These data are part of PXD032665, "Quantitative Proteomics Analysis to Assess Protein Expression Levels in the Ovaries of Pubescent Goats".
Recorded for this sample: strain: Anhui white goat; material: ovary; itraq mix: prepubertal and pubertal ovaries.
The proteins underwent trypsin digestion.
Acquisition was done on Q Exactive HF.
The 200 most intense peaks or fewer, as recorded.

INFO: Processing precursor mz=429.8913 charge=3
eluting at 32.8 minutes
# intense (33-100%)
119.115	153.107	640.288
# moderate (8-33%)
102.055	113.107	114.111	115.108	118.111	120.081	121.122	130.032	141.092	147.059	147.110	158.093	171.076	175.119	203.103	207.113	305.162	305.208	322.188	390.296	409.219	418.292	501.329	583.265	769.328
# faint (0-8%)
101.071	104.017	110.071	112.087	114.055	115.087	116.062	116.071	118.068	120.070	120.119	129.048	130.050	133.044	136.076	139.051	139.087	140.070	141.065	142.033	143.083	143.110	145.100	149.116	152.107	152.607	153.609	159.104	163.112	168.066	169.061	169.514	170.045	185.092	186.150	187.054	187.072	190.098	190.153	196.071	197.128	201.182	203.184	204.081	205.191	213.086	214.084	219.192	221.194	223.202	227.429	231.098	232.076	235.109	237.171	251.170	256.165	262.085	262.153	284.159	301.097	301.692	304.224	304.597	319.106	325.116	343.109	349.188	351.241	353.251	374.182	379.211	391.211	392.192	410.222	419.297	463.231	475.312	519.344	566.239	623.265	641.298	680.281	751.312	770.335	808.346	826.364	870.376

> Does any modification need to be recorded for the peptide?
Modified: yes (an iTRAQ 8-plex tag on the N-terminus and propionamide on C5).

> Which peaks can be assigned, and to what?
y1 +R = 175.119 | y2 +F = 322.188 | y3 +S = 409.219 | y4 +C[+71.0371] = 583.265 | y5 +G = 640.288 | y6 +E = 769.328 | y7 +T = 870.376 | b1 +[+304.2054]-L = 418.292 | b2 +T = 519.344 | y1-NH3 = 158.093 | y2-NH3 = 305.162 | y3-H2O = 391.211 | y3-NH3 = 392.192 | y4-NH3 = 566.239 | y5-NH3 = 623.265 | y6-H2O = 751.312 | b2-H2O = 501.329 | int. GC[+71.0371]S-H2O = 301.097 | int. GC[+71.0371]S = 319.106 | E immonium = 102.055 | R-NH3 immonium = 112.087 | tag reporter = 113.107 | tag reporter = 114.111 | tag reporter = 115.108 | tag reporter = 118.111 | tag reporter = 119.115 | tag reporter = 120.119 | tag reporter = 121.122 | y3 isotope = 410.222 | b1 isotope = 419.297 | y6 isotope = 770.335

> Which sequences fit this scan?
1. [+304.2054]-LTEGC[+71.0371]SFR - 0.90